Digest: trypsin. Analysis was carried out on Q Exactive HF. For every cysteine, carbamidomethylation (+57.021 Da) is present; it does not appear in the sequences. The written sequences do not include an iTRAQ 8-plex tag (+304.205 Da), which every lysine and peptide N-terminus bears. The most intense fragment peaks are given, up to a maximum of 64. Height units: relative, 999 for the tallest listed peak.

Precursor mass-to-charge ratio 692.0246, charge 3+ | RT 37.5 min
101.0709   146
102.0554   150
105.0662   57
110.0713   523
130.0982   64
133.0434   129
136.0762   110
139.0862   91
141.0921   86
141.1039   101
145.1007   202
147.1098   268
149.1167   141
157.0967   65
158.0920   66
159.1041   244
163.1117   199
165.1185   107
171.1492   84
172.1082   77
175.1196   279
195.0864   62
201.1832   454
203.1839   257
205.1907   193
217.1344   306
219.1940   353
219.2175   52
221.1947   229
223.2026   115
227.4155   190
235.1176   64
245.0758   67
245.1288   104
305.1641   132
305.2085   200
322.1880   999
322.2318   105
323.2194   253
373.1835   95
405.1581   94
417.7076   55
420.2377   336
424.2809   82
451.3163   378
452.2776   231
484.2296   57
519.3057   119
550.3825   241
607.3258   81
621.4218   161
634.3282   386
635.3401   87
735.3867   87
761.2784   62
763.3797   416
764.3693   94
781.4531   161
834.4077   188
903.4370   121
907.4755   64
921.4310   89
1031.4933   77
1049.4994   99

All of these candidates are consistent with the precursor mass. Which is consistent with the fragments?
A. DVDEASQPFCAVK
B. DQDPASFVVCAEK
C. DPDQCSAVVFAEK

Selected: A, DVDEASQPFCAVK. Tally of matched b and y ions: 11 for A, 2 for B and 2 for C.

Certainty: 99%
Interpreted peaks:
imm(Q) 101.07
imm(E) 102.06
imm(C(cam)) 133.04
tag ion 305.21
int QPF 373.18
int PFC 405.16
b1 420.24
y1 451.32
b2 519.31
y2 550.38
y3 621.42
b3 634.33
b4 763.38
y4 781.45
b5 834.41
b6-H2O 903.44
b6 921.43
b7-H2O 1031.49
b7 1049.50